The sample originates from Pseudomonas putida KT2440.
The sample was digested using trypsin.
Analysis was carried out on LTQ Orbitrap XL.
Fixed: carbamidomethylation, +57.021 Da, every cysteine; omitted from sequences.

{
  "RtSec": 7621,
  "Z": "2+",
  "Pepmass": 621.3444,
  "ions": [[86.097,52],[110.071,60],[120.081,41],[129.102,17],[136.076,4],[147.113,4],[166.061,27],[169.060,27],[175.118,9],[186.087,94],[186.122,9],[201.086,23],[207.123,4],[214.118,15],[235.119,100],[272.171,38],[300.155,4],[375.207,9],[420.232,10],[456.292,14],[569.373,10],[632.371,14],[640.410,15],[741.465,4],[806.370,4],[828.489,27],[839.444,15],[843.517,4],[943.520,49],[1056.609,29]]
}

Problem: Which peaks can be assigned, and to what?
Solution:
  86.10 L/I immonium
  169.06 b2-NH3
  175.12 y1
  186.09 b2
  272.17 y2
  456.29 y4
  569.37 y5
  640.41 y6
  741.47 y7
  828.49 y8
  943.52 y9
  1056.61 y10

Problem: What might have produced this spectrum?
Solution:
- GQLDSTALAIPR (confidence 99%)

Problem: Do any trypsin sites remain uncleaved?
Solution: No missed sites.

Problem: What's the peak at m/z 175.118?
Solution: The signal at m/z 175.118 corresponds to y1, namely the last residue (R), charge 1+.

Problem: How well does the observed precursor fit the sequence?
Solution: Using the theoretical m/z of 621.3461, one obtains an error of -2.7 ppm.